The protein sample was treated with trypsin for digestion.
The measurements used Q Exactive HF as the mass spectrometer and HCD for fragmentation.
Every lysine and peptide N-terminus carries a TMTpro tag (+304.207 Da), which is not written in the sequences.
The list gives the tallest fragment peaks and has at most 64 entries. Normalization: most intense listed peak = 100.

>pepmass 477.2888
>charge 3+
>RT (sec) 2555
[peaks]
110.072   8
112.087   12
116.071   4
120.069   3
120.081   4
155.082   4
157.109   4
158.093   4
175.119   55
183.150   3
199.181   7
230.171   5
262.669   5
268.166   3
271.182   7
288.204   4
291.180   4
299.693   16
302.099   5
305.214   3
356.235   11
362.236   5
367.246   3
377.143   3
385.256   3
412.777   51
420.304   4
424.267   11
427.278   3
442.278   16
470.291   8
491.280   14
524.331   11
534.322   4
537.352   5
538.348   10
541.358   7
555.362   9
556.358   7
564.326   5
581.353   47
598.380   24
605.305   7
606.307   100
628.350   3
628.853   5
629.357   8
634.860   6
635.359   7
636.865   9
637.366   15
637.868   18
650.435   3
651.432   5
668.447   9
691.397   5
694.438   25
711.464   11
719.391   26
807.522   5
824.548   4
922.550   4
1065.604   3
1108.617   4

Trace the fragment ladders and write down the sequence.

The 3+ precursor ion, m/z 477.2888, has neutral mass 1428.845 Da.

y ions read from the C-terminal end; the starting point is water plus a proton (19.018):
y1 175.119: +156.101 = R
y? 541.358: +366.239 = an open gap
y? 598.380: +57.022 = G
y? 711.464: +113.084 = L/I
y? 824.548: +113.084 = L/I
From the last y ion up to MH+: 605.30 = possibly D + W, after taking off the terminal +304.21 (order not shown)

b ions, from the N-terminus, starting at a proton (1.007):
b1 362.236: +361.229 = G with the terminal +304.21
b2 491.280: +129.044 = E
b3 606.307: +115.027 = D
b4 719.391: +113.084 = L/I

The steps fix GEDLLG{366.239}R, where a mass stands for residues that they leave open. Mass does not tell L from I, so L stands for either.

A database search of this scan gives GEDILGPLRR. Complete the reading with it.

PLR accounts for the 366.239 gap (calc. 366.238).
Its calculated mass is 1428.837 Da, and the precursor gives 1428.845.

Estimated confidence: confident, 99%
Peak identities:
  175.12 y1
  541.36 y4
  271.18 y4(2+)
  598.38 y5
  299.69 y5(2+)
  711.46 y6
  356.24 y6(2+)
  824.55 y7
  412.78 y7(2+)
  470.29 y8(2+)
  362.24 b1
  491.28 b2
  606.31 b3
  719.39 b4
  157.11 y1-H2O
  158.09 y1-NH3
  427.28 y3-NH3
  524.33 y4-NH3
  262.67 y4-NH3(2+)
  581.35 y5-NH3
  291.18 y5-NH3(2+)
  694.44 y6-NH3
  807.52 y7-NH3
  922.55 y8-NH3
  691.40 a4
  155.08 GP internal
  268.17 LGP internal
  367.25 PLR internal
  424.27 GPLR internal
  112.09 imm(R-NH3)
  305.21 whole tag